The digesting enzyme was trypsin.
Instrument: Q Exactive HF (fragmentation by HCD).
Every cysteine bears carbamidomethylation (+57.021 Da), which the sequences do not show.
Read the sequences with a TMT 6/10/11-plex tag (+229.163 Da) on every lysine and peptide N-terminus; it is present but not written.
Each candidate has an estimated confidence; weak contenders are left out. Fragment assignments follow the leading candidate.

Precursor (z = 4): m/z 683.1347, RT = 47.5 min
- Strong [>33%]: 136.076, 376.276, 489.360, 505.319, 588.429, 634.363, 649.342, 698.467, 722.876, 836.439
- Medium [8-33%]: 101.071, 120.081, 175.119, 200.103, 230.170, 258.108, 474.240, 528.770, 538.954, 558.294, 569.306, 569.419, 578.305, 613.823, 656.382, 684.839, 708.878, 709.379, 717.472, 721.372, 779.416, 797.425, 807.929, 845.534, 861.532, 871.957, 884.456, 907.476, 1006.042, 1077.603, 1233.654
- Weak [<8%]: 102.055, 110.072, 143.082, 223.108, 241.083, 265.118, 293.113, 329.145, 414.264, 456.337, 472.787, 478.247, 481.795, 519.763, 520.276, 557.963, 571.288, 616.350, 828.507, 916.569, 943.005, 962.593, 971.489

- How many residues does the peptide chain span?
  Number of residues: 23.

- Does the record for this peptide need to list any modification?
  No.

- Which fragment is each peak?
  101.071: immonium Q
102.055: immonium E
110.072: immonium H
120.081: immonium F
136.076: immonium Y
143.082: AA internal
200.103: AQ internal
230.170: whole tag
258.108: QE internal
329.145: AQE internal
376.276: y1
414.264: y5-H2O 2+
478.247: b7 2+
489.360: y2
519.763: b8-H2O 2+
528.770: b8 2+
578.305: b9 2+
588.429: y3
613.823: b10 2+
649.342: b11 2+
717.472: y4
721.372: b5
722.876: b12 2+
779.416: b13 2+
807.929: b14 2+
828.507: y5-NH3
836.439: b15 2+
845.534: y5
871.957: b16 2+
907.476: b17 2+
916.569: y6

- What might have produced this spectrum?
  YGAAEPHTVAAFLGGAAAQEVIK
Confidence: 99%
Likely also present: LLLEYTDSSYEEK, charge 3, m/z 683.37; its peaks: b2 456.337, y2 505.319, y3 634.363, b4 698.467, y4 797.425, b5 861.532, y5 884.456, y6 971.489, b7 1077.603